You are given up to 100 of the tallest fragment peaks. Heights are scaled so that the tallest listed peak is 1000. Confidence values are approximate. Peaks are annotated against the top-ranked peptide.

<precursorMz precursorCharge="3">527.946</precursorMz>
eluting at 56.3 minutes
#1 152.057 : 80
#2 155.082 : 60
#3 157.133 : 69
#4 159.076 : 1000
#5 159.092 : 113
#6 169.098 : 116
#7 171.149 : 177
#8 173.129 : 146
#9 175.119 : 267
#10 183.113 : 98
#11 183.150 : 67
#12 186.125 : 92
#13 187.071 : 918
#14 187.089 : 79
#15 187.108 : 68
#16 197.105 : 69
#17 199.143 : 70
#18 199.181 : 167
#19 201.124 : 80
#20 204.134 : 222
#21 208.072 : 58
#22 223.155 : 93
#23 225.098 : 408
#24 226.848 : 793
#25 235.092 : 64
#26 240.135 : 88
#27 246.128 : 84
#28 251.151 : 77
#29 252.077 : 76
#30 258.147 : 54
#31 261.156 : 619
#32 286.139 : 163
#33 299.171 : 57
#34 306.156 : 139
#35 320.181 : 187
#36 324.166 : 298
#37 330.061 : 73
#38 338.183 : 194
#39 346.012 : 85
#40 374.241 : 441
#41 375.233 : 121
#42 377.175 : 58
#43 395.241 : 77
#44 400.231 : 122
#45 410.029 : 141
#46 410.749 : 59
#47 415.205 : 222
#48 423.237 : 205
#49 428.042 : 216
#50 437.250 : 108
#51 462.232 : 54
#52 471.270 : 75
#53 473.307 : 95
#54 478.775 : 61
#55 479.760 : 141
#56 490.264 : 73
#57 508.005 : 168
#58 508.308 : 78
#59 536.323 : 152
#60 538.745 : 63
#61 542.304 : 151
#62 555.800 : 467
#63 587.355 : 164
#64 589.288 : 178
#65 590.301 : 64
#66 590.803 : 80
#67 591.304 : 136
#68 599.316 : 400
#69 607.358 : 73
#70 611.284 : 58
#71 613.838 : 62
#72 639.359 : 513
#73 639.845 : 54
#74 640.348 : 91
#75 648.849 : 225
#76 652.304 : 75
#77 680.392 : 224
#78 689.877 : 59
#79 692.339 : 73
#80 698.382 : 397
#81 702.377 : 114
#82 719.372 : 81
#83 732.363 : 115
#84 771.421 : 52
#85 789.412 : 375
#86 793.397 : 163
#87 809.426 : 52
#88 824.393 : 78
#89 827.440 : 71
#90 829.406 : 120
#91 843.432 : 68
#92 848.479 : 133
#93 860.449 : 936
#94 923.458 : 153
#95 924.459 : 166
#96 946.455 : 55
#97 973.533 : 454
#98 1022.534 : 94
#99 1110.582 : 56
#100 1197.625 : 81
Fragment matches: y2 +GK (204.134), y3 +G (261.156), y4 +L (374.241), y5 +V (473.307), y6 +N (587.355), y7 +D (702.377), y8 +S (789.412), y9 +A (860.449), y10 +I (973.533), y11 +H (1110.582), y11++ (555.800), y12 +S (1197.625), y12++ (599.316), y13++ +V (648.849), y14++ +V (698.382), b2 +GE (187.071), b3 +V (286.139), y2-H2O (186.125), y2-NH3 (187.108), y12-NH3++ (590.803), y13-H2O++ (639.845), y14-NH3++ (689.877), a2 (159.076), a3 (258.147), internal-VV-CO (171.149), internal-SH-CO (197.105), internal-VV (199.143), internal-HI-CO (223.155), internal-SH (225.098), internal-HI (251.151), internal-VSH-H2O (306.156), internal-VSH (324.166), internal-SHI (338.183), internal-VVSH (423.237), internal-VSHI (437.250)
Matches: {"GEVVSHIASDNVLGGK": "99%"}
Modifications: none
Molecular formula: C67H112N20O24
Monoisotopic mass: 1580.8158 Da
Bond coverage: 13 of 15
Species: Escherichia coli
Precursor neutral mass: 1580.816 Da

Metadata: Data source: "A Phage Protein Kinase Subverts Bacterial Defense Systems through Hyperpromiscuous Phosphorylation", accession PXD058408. Source species: Escherichia coli. The sample: material: cells. Cleaved with trypsin. Fragmentation method: HCD.